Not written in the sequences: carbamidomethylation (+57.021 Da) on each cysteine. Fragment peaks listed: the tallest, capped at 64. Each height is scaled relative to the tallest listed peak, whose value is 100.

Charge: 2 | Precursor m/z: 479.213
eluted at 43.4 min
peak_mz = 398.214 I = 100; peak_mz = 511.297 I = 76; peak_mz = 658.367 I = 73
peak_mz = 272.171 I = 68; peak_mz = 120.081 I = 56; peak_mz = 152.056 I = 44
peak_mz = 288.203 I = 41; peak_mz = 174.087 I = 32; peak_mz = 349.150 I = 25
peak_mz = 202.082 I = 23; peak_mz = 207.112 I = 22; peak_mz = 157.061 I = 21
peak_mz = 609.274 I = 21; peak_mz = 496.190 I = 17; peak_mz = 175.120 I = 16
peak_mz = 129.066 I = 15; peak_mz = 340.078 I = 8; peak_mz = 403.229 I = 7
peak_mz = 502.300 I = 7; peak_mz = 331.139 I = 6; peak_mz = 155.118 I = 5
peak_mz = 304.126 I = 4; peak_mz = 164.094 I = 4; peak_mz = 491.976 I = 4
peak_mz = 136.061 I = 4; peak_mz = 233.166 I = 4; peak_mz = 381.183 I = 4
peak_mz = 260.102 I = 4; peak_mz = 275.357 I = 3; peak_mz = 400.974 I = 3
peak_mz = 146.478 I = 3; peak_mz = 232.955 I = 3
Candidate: NSFLGS(+79.97)PR
Match probability: 99%
Molecular formula: C38H61N12O15P; Intensity explained: 71%; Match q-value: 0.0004; Residues whose order the peaks leave open: N1-S2, G5-S6
Ion assignments:
| m/z | ion |
|---|---|
| 175.120 | y1 +R |
| 272.171 | y2 +P |
| 496.190 | y4 +GS(+79.97) |
| 609.274 | y5 +L |
| 202.082 | b2 +NS |
| 349.150 | b3 +F |
| 398.214 | y4-H3PO4 |
| 511.297 | y5-H3PO4 |
| 658.367 | y6-H3PO4 |
| 331.139 | b3-H2O |
| 174.087 | a2 |
| 120.081 | immonium F |

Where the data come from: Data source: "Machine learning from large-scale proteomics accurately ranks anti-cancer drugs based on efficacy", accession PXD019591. Sample organism: Homo sapiens. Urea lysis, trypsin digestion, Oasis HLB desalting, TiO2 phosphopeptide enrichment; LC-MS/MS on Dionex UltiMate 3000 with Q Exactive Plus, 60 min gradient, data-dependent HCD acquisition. Recorded for this sample: material: cancer cell line. Enzyme: trypsin. The measurements were made on Q Exactive Plus.